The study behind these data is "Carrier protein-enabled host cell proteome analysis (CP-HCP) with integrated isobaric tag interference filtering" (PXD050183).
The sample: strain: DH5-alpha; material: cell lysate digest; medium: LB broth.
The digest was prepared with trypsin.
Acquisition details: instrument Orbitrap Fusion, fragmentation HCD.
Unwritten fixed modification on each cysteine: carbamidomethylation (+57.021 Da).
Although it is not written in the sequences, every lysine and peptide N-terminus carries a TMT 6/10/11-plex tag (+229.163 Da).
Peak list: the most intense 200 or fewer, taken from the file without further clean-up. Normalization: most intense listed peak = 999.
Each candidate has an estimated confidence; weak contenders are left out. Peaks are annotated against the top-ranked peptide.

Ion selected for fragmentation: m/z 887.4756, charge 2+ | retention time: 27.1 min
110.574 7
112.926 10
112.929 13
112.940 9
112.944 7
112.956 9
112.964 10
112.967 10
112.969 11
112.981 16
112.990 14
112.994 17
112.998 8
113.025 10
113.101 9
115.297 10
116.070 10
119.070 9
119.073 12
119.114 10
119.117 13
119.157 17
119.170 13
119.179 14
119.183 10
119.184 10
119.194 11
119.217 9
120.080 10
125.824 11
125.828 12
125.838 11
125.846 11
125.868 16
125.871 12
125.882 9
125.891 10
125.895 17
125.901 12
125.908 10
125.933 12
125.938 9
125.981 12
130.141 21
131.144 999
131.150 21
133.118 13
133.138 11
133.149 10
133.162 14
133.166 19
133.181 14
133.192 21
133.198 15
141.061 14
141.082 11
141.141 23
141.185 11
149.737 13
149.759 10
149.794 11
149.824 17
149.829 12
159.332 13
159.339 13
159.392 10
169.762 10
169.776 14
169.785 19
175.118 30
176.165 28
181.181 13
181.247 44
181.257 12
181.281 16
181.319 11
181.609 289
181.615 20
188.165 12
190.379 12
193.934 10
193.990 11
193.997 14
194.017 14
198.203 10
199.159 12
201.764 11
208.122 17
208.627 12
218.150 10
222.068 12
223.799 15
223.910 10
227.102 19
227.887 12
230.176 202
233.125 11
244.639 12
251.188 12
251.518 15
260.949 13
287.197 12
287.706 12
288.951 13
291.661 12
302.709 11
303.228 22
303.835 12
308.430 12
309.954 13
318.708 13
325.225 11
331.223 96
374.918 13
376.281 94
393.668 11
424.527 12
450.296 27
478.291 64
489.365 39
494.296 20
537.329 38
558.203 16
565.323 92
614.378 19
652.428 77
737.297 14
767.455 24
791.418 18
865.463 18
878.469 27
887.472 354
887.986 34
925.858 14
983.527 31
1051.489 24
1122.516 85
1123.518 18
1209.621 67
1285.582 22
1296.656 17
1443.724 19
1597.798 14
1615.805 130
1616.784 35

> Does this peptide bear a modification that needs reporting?
Negative.

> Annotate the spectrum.
F immonium: 120.080
reporter ion: 130.141
reporter ion: 131.144
reporter ion: 131.150
a1: 303.228
b1: 331.223
y1: 376.281
a2: 450.296
b2: 478.291
y2: 489.365
a3: 537.329
b3: 565.323
y3: 652.428
y4: 767.455
b5: 791.418
parent-H2O²⁺: 878.469
parent²⁺: 887.472
y6: 983.527
b8: 1122.516
b8+i: 1123.518
y8: 1209.621
b9: 1285.582
y9: 1296.656
y10: 1443.724

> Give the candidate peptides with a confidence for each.
TFSPESEDYLK
Match confidence: secure, 99%

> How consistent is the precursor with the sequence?
Taking 887.4692 as the calculated m/z, the error equals +7.2 ppm.